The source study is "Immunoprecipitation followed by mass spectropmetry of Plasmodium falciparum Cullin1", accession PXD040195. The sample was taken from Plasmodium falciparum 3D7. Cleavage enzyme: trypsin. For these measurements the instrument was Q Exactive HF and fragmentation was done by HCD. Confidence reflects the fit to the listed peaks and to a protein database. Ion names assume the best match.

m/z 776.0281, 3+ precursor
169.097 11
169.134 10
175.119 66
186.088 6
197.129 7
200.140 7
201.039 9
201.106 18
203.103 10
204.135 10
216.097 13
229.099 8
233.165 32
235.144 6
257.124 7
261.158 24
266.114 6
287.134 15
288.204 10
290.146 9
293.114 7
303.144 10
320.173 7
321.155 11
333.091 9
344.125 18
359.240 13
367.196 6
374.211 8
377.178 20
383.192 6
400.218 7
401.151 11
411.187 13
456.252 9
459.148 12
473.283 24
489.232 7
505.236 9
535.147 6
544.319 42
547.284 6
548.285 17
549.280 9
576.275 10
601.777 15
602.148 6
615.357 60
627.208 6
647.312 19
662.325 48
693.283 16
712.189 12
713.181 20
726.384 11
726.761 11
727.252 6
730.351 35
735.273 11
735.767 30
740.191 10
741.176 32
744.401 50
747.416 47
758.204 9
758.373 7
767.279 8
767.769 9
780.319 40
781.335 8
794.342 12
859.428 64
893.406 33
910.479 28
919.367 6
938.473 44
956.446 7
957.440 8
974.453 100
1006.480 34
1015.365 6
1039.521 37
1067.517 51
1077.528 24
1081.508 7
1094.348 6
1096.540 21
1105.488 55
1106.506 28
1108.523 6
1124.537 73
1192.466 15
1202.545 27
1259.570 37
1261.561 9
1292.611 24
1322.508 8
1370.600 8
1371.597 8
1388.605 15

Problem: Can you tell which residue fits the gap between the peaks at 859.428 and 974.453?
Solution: Gap 115.025: aspartate (D), residue mass 115.027.

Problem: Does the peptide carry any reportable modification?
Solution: Negative.

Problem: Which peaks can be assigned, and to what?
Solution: 175.119 y1 +R; 288.204 y2 +I; 359.240 y3 +A; 473.283 y4 +N; 544.319 y5 +A; 615.357 y6 +A; 744.401 y7 +E; 859.428 y8 +D; 974.453 y9 +D; 1105.488 y10 +M; 1202.545 y11 +P; 601.777 y11^2; 1259.570 y12 +G; 1388.605 y13 +E; 320.173 b2 +YR; 548.285 b4 +VE; 662.325 b5 +N; 938.473 b7 +LY; 1067.517 b8 +E; 1124.537 b9 +G; 456.252 y4-NH3; 726.384 y7-H2O; 956.446 y9-H2O; 1370.600 y13-H2O; 1371.597 y13-NH3; 303.144 b2-NH3; 910.479 a7; 1039.521 a8; 1096.540 a9; 186.088 internal AN; 201.106 internal PM-CO; 229.099 internal PM; 257.124 internal AAN; 293.114 internal YE; 344.125 internal PMD; 401.151 internal GPMD

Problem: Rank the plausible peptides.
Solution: YRVENLYEGPMDDEAANAIR
Confidence: 0.99

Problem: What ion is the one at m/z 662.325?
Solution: The signal at m/z 662.325 corresponds to b5, namely the first 5 residues (YRVEN), charge 1+.